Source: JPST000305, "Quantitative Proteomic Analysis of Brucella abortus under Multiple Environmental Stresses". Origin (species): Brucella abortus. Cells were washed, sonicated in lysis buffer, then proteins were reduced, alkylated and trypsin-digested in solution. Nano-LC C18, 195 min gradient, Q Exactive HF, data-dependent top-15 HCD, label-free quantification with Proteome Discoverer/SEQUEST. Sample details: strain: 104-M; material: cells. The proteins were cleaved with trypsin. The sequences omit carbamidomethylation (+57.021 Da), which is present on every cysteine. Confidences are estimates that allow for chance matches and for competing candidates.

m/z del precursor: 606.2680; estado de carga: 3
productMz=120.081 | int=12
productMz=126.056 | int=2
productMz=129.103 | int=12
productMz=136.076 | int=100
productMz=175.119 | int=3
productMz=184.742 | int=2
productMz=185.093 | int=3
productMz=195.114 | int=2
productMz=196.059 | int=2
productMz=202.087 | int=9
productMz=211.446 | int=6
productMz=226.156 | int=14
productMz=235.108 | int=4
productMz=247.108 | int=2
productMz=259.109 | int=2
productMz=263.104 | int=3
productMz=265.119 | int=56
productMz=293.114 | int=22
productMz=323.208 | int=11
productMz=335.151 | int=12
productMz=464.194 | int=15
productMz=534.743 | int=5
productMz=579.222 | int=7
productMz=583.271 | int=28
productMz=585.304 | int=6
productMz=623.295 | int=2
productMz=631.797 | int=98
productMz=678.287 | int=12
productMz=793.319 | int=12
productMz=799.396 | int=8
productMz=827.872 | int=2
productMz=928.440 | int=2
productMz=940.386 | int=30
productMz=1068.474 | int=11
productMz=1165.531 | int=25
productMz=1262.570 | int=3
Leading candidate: YEFDPPKFDVDECR (99%)
Modified residues: only the fixed ones
Formula: C81H113N19O27S
Calculated mass: 1815.7774 Da
Precursor mass error: +2.6 ppm
Share of listed intensity explained: 90%
Backbone bonds with an ion: 11 of 13
Protein match: DNA-directed RNA polymerase subunit beta (rpoB, Q57CP8)
Ion assignments: immonium Y (136.076), y10++ (631.797), a2 (265.119), y7 (940.386), y9++ (583.271), y9 (1165.531), b2 (293.114), y3 (464.194), PK internal (226.156), y6 (793.319), immonium F (120.081), y5 (678.287), y2 (335.151), y8 (1068.474), PPK internal (323.208), y4 (579.222), PPKFD internal (585.304), y8++ (534.743), FD-CO internal (235.108), y1 (175.119), FD internal (263.104), PP internal (195.114)